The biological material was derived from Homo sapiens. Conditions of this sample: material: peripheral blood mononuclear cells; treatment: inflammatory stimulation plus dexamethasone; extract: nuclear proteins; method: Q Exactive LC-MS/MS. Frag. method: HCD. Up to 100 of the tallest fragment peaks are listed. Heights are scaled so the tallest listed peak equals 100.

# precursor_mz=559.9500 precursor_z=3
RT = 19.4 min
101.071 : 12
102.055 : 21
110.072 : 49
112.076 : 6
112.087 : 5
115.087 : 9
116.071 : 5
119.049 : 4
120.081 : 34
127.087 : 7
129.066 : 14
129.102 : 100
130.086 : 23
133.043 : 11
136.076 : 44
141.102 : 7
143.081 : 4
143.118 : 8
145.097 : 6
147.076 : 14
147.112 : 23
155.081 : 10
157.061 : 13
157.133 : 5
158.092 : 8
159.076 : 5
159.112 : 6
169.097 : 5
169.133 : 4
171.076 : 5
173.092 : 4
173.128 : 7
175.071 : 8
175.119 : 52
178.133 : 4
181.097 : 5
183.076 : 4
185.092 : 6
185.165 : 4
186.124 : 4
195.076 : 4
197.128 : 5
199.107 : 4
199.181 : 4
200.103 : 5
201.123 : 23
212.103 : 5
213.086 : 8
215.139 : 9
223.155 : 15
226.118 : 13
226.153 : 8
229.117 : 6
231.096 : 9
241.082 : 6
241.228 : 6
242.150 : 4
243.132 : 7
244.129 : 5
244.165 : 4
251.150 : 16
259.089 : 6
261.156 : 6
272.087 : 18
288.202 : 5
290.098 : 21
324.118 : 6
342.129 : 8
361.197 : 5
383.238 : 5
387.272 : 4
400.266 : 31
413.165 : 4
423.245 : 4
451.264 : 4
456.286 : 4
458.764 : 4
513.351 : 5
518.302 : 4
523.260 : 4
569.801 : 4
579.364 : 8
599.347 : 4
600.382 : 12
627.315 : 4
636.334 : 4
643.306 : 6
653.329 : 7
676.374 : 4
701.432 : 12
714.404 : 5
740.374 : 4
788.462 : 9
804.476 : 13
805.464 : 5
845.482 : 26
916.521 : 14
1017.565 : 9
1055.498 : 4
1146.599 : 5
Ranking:
* SSDLEETAGSTSIPKR (99%)
Formula: C68H116N20O29 | Calculated monoisotopic mass: 1676.8217 Da | Explained intensity: 28% | Bonds covered: 11 of 15 | Organism: Homo sapiens | Neutral mass: 1676.828 Da | Order not fixed by the main ion series: L4-E6, P14-K15
Marked peaks: imm. E at 102.055, imm. R-NH3 at 112.087, a2 at 147.076, b2-H2O at 157.061, y1-NH3 at 158.092, b2 at 175.071, y1 at 175.119, b3-H2O at 272.087, b3 at 290.098, y3-NH3 at 383.238, y3 at 400.266, y8++ at 423.245, y9++ at 458.764, y4 at 513.351, y5 at 600.382, y6 at 701.432, y7 at 788.462, y8 at 845.482, y9 at 916.521, y10 at 1017.565